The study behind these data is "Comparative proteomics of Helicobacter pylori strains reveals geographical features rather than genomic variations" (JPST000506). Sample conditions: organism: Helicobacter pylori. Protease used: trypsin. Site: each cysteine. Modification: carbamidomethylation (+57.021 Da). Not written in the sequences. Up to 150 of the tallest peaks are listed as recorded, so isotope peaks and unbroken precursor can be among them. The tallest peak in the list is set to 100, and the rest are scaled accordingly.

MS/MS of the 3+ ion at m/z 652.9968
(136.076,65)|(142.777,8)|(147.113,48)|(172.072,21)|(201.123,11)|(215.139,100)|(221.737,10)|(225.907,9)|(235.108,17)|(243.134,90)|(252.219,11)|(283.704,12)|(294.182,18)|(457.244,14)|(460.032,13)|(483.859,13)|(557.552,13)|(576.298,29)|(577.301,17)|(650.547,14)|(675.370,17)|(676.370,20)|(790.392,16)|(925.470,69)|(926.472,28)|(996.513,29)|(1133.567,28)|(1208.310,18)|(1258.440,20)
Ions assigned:
m/z 147.11: y(1)
m/z 294.18: y(2)
m/z 457.24: y(3)
m/z 925.47: y(7)
m/z 996.51: y(8)
m/z 1133.57: y(9)
m/z 243.13: b(2)
m/z 215.14: a(2)
m/z 201.12: int(SL)
m/z 235.11: int(AY)
m/z 136.08: imm(Y)
m/z 926.47: y(7) iso1
Proposed sequence: IEAYFSLHAPLEEYFK [0.90]
Modified residues: none; Monoisotopic mass: 1955.9669 Da; Error: +0.8 ppm; Cleavages seen: 7 of 15; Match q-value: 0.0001; Precursor neutral mass: 1955.969 Da